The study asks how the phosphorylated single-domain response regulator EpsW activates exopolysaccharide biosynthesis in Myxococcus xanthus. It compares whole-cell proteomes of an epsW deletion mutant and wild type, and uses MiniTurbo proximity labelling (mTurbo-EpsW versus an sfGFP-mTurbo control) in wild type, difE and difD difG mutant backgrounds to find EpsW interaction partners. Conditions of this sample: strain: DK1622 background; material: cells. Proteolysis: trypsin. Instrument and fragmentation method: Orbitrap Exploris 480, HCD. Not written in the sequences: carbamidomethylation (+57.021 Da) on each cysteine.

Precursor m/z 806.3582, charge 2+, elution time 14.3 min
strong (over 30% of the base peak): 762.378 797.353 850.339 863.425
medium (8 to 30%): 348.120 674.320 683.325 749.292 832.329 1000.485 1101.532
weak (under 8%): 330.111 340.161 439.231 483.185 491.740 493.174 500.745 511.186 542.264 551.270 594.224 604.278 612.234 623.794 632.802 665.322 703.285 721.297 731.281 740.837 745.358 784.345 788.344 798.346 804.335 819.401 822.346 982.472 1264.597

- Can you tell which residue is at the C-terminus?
  Arginine (R).

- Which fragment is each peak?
  330.111 (b3-H2O); 340.161 (int. THT); 348.120 (b3); 439.231 (y3); 491.740 (y8-H2O++); 493.174 (b4-H2O); 500.745 (y8++); 511.186 (b4); 542.264 (y9-H2O++); 551.270 (y9++); 594.224 (b5-H2O); 612.234 (b5); 623.794 (y10-H2O++); 632.802 (y10++); 665.322 (y5); 674.320 (y11-H2O++); 683.325 (y11++); 721.297 (a6); 731.281 (b6-H2O); 740.837 (y12++); 745.358 (y6-NH3); 749.292 (b6); 762.378 (y6); 797.353 (parent-H2O++); 822.346 (a7); 832.329 (b7-H2O); 850.339 (b7); 863.425 (y7); 982.472 (y8-H2O); 1000.485 (y8); 1101.532 (y9); 1264.597 (y10)

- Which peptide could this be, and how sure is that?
  MDTYTHTPPEYTR
Conf.: secure

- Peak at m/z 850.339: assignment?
  m/z 850.339 corresponds to b7, i.e. the first 7 residues (MDTYTHT), charge 1+.

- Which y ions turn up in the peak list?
  y3, y5, y6, y7, y8, y9, y10, y11 and y12.

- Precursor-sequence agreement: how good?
  theoretical_mz=806.3590; error=-1.0 ppm.

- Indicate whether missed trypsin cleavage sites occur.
  No missed sites.